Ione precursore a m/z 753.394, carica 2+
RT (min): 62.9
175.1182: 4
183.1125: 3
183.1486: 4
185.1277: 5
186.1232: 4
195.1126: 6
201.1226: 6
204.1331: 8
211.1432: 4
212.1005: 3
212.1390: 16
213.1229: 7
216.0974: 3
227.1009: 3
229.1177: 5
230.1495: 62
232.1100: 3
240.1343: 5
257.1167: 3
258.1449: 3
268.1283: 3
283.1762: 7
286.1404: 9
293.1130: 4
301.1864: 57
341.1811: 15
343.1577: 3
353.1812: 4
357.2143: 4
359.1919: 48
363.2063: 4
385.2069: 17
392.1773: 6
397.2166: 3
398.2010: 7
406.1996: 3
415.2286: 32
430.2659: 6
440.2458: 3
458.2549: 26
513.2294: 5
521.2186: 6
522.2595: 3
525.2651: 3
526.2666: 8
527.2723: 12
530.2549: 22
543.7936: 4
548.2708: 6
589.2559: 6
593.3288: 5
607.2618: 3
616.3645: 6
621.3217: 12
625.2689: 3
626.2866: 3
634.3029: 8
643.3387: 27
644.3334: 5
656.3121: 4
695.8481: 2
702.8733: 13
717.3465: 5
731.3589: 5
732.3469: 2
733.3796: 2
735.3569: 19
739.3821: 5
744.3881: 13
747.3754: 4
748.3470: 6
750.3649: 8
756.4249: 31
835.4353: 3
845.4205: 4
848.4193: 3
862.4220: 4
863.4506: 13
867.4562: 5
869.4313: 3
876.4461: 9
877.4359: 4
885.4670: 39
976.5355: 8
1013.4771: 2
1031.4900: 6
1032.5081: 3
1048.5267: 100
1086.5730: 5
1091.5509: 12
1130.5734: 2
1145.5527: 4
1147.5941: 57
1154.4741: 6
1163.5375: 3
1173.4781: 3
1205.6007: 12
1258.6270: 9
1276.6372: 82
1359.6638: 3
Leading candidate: TKEVYELLDNPGK (confidence 0.99)
Molecular formula: C67H108N16O23
Cleavages seen: 12 of 12
Order not fixed by the main ion series: none
What each peak is:
- y2-H2O, 186.1232
- internal EV-CO, 201.1226
- y2, 204.1331
- internal NP, 212.1005
- b2-H2O, 212.1390
- b2-NH3, 213.1229
- internal EV, 229.1177
- b2, 230.1495
- internal KE-H2O, 240.1343
- internal KE, 258.1449
- y3-H2O, 283.1762
- internal YE, 293.1130
- y3, 301.1864
- b3-H2O, 341.1811
- internal LDN, 343.1577
- internal KEV, 357.2143
- b3, 359.1919
- internal EVY, 392.1773
- y4-H2O, 397.2166
- y4-NH3, 398.2010
- y4, 415.2286
- a4, 430.2659
- b4-H2O, 440.2458
- b4, 458.2549
- y5-NH3, 513.2294
- internal EVYE, 521.2186
- y5, 530.2549
- a5, 593.3288
- b5, 621.3217
- y6, 643.3387
- y12²⁺, 702.8733
- b6-H2O, 732.3469
- p-H2O²⁺, 744.3881
- b6, 750.3649
- y7, 756.4249
- b7, 863.4506
- y8-H2O, 867.4562
- y8, 885.4670
- b8, 976.5355
- y9-NH3, 1031.4900
- y9, 1048.5267
- b9, 1091.5509
- y10-NH3, 1130.5734
- y10, 1147.5941
- b10, 1205.6007
- y11-H2O, 1258.6270
- y11, 1276.6372
- b12, 1359.6638

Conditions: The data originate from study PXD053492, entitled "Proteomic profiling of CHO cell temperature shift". Taxon: Cricetulus griseus. Sample conditions: strain: CHO-K1 (monoclonal antibody producing); material: cells; medium: SFM-II; treatment: temperature shift to 31 °C. The protease here was trypsin. Recorded with HCD fragmentation (instrument: Orbitrap Eclipse).